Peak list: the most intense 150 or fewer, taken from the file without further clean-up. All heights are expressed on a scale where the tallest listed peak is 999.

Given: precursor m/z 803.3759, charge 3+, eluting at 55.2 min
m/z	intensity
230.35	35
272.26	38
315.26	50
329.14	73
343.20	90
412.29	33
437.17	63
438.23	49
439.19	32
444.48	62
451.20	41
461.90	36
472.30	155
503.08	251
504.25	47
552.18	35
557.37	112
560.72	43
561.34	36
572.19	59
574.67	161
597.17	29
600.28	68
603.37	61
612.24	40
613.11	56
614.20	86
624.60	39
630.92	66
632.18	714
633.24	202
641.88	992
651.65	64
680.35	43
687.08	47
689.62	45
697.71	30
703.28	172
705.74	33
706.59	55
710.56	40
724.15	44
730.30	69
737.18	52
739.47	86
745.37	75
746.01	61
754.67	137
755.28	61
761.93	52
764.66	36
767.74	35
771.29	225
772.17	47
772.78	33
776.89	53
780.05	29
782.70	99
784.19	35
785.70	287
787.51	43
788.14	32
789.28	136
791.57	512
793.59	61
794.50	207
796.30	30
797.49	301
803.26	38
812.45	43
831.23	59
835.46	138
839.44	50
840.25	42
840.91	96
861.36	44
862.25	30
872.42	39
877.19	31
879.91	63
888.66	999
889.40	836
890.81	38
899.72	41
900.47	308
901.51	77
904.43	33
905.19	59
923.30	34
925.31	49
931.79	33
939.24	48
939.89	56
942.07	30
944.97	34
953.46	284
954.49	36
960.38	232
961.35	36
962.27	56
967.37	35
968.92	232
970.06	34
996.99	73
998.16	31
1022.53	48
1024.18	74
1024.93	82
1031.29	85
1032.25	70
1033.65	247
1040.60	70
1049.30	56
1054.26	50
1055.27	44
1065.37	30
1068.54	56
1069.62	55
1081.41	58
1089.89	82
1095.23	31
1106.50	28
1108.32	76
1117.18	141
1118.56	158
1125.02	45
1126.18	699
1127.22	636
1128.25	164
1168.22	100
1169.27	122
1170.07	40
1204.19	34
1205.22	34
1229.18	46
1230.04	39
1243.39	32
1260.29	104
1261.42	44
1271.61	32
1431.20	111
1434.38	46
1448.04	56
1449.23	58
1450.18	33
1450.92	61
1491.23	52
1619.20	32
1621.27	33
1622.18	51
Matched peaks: no ion series assigned
Assignment: none found

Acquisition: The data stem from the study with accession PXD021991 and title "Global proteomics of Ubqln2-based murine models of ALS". Organisms in this study: Homo sapiens and Mus musculus. The protein sample was treated with trypsin for digestion. Spectra were acquired by CID fragmentation. Expect fragment mass errors of up to 0.5 m/z.